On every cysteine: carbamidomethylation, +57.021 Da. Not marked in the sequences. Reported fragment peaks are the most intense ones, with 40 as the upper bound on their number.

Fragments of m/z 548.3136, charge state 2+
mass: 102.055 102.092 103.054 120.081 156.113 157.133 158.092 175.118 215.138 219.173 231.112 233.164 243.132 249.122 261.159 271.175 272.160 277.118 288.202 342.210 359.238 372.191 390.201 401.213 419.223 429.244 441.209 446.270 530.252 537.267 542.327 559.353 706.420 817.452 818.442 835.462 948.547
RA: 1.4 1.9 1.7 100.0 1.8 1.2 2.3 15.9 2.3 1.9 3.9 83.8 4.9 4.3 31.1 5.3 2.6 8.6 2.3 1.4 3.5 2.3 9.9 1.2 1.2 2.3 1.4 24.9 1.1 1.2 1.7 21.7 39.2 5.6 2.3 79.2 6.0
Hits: not identified

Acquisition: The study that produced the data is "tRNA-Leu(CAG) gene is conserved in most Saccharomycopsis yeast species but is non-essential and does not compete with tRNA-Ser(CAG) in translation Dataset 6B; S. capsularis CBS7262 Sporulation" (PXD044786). The analysed material came from Saccharomycopsis capsularis. The study asks whether the tRNA-Leu(CAG) gene retained in Saccharomycopsis yeasts is used in translation, which would give Leu at CUG codons instead of the usual Ser. This dataset holds proteomes of sporulating Saccharomycopsis capsularis strain CBS7262 cells, analysed as fractionated peptides or whole cell lysate, to check the amino acid decoded at CUG sites. Sample conditions: strain: CBS7262; material: cells; treatment: sporulation conditions; medium: YM agar; time: 24 days at 25°C. Digest: trypsin. Instrument of acquisition: Q Exactive. Peaks come from MaxQuant's processed lists, in which most multiply charged fragments are given as 1+.